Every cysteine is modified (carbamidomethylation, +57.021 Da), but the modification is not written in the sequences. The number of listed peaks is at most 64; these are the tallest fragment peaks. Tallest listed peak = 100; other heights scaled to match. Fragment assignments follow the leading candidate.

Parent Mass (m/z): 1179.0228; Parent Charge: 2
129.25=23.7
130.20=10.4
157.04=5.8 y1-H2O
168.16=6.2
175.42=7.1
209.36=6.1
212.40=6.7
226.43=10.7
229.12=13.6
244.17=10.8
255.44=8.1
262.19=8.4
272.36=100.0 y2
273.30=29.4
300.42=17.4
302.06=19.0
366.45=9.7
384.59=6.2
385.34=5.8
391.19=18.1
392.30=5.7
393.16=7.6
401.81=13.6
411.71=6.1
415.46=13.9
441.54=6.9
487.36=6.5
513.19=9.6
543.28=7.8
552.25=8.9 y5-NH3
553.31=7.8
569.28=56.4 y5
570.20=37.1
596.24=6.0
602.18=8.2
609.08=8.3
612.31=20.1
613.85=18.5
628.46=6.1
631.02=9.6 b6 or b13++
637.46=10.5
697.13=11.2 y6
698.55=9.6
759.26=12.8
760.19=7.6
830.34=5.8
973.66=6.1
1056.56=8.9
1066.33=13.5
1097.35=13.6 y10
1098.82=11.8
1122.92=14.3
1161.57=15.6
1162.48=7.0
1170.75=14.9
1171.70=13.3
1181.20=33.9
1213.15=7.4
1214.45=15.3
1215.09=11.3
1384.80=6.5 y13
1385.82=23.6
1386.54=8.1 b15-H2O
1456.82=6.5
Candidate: ADADK(carb)SEAAAGDDGSQQQPAEPR [speculative]

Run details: The study covers Homo sapiens and Mus musculus. Protease: trypsin. Setup: Orbitrap Fusion Lumos, HCD. Fragments were measured at unit resolution, so match them within 0.5 m/z.